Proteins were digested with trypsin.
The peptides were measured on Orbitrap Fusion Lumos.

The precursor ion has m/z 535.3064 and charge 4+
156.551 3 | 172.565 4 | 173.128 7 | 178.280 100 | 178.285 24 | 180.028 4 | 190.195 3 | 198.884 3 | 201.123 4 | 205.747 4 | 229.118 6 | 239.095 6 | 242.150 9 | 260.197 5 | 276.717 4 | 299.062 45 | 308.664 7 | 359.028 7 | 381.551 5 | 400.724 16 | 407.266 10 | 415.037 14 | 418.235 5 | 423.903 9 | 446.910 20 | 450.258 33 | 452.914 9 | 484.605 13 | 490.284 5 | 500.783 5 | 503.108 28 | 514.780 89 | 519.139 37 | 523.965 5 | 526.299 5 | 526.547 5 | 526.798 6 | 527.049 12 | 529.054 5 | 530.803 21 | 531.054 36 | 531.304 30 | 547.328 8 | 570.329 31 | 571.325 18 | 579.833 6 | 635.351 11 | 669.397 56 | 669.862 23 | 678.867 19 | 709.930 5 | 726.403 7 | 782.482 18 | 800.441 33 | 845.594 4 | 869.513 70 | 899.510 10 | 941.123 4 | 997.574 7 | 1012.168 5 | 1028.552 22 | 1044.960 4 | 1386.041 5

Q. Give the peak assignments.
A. 260.197 y2 +LK, 407.266 y3 +F, 570.329 y4 +Y, 669.397 y5 +V, 782.482 y6 +L, 869.513 y7 +S, 997.574 y8 +Q, 308.664 b5++, 800.441 b7 +LA, 400.724 b7++, 899.510 b8 +V, 450.258 b8++, 1028.552 b9 +E, 514.780 b9++, 571.325 b10++ +L, 635.351 b11++ +Q, 423.903 b11+++, 678.867 b12++ +S, 452.914 b12+++, 490.284 y8-H2O++, 669.862 b12-H2O++, 726.403 b13-H2O++, 530.803 precursor-H2O++++, 531.054 precursor-NH3++++, 173.128 int(SL-CO), 201.123 int(SL), 229.118 int(ID), 242.150 int(LQ), 531.304 precursor-NH3++++ iso1

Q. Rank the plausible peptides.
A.
- IHHIDLAVELQSLVYFLK - almost certain, 99%

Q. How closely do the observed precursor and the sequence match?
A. With a calculated m/z of 535.3057, the error comes to +1.4 ppm.

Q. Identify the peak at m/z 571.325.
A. Identity of m/z 571.325: b10++ - the first 10 residues (IHHIDLAVEL), charge 2+.

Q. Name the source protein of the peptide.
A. Redox-sensing transcriptional repressor Rex (rex, O05521), residues 189 to 206.